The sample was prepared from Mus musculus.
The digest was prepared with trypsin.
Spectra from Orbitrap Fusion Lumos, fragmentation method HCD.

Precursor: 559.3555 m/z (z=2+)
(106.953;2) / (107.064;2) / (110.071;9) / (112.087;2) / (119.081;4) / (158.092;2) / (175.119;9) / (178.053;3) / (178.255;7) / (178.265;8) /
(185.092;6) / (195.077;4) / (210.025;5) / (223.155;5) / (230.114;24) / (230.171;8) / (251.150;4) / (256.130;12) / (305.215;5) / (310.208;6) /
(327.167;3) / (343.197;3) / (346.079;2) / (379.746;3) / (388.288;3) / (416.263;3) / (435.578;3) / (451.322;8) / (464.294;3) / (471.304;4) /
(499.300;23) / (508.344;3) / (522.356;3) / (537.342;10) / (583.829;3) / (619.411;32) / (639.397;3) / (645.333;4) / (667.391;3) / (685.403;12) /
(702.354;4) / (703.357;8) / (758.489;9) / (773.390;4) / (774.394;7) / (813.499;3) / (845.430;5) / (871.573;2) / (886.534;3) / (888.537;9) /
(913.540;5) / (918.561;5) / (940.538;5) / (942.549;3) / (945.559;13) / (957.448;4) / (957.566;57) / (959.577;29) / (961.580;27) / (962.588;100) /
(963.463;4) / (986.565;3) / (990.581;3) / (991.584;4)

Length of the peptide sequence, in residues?
Residues: 7.

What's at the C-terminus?
Lysine, K.

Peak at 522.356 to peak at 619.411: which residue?
Delta = 97.055; match: proline (P) (residue mass 97.053).

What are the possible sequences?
{"TQIRPAK(tmtpro)": "95%"}

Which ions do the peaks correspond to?
451.322 is y1, 522.356 is y2, 619.411 is y3, 230.114 is b2, 343.197 is b3, 499.300 is b4, 667.391 is b6, 758.489 is y4-NH3, 379.746 is y4-NH3^2+, 871.573 is y5-NH3, 471.304 is a4, 639.397 is a6, 112.087 is imm. R-NH3, 305.215 is intact tag

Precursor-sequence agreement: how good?
The error is +2.2 ppm relative to the theoretical m/z of 559.3543.

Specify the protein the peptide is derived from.
Glutaryl-CoA dehydrogenase, mitochondrial (Gcdh, Q60759), residues 36 to 42.